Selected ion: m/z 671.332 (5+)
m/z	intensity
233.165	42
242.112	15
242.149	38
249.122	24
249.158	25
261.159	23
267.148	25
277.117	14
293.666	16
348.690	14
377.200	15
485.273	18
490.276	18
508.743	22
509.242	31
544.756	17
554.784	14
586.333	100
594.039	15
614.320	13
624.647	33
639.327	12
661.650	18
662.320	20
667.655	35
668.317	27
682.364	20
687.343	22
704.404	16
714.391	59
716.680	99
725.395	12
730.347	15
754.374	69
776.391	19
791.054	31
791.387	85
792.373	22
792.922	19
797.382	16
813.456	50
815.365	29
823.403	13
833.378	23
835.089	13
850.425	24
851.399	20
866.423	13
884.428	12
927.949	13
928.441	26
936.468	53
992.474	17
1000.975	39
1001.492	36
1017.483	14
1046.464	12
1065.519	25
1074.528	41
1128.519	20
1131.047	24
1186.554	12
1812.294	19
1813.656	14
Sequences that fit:
1) GTTGTQASFLQLFEGDDHKVEQLDKMVTEK (high, 90%)
Cleavages seen: 11 of 29
Source protein: Adenylosuccinate lyase (ADSL, P30566)
Location: 200-229
Residues whose order the peaks leave open: G1-T2, T3-F9, L10-Q11, G15-D17, H18-K19, V20-Q22, D24-V27, T28-K30
Ions assigned:
ion	m/z
b3-H2O	242.112
y3	377.200
internal-KVEQ	485.273
y16^3	624.647
y17^3	667.655
y18^3	716.680
y19^3	754.374
y13^2	792.922
b22^3	797.382
b9-H2O	833.378
b23^3	835.089
y7	850.425
b9	851.399
y16-NH3^2	927.949
y16^2	936.468
y17-NH3^2	992.474
y17^2	1000.975
b19^2	1017.483
y28^3	1065.519
y18^2	1074.528
y19^2	1131.047
b22-H2O^2	1186.554

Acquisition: Sample origin: Homo sapiens. Enzymatic digestion was performed using trypsin. Spectra were acquired by HCD fragmentation; the instrument was Q Exactive HF-X.